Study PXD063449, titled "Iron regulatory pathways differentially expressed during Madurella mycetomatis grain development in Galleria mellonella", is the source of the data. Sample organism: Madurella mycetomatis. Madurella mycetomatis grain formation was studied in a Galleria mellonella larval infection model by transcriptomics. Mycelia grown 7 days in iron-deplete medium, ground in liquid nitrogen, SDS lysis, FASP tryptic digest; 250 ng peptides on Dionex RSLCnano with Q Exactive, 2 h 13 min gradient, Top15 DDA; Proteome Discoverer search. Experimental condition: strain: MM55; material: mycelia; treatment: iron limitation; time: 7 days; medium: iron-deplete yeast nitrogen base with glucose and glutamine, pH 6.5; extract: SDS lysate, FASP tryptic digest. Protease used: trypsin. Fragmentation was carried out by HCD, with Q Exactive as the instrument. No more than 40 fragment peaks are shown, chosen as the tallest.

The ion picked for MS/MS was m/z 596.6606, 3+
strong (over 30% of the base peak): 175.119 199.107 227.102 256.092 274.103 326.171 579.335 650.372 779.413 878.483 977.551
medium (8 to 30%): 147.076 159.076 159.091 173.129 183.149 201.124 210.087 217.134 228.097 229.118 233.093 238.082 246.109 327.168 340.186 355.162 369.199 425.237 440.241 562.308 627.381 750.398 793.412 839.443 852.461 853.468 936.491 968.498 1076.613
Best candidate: DGTVLPEVVVEAPLGHR - 0.99
Modified residues: none
Monoisotopic mass: 1786.9577 Da
Precursor mass error: +1.2 ppm
Explained intensity: 77%
Backbone bonds with an ion: 9 of 16
From protein: 2-methylcitrate dehydratase, mitochondrial (MMYC01_202071, A0A175WBA4)
Position in protein: 482-498
Neutral mass: 1786.960 Da
Specificity: one end was not made by the enzyme
Residues the ladder does not order: D1-T3, V4-E7, P13-L14, G15-H16
Peak assignments: 227.102 -> internal PE, 878.483 -> y8, 326.171 -> internal PEV, 779.413 -> y7, 650.372 -> y6, 977.551 -> y9, 579.335 -> y5, 256.092 -> b3-H2O, 175.119 -> y1, 274.103 -> b3, 199.107 -> internal PE-CO, 201.124 -> internal TV, 1076.613 -> y10, 355.162 -> b4-H2O, 425.237 -> internal PEVV, 229.118 -> internal EV, 369.199 -> y3, 793.412 -> b8-H2O, 562.308 -> y5-NH3, 340.186 -> internal LPE, 173.129 -> internal TV-CO, 159.076 -> internal GT, 246.109 -> a3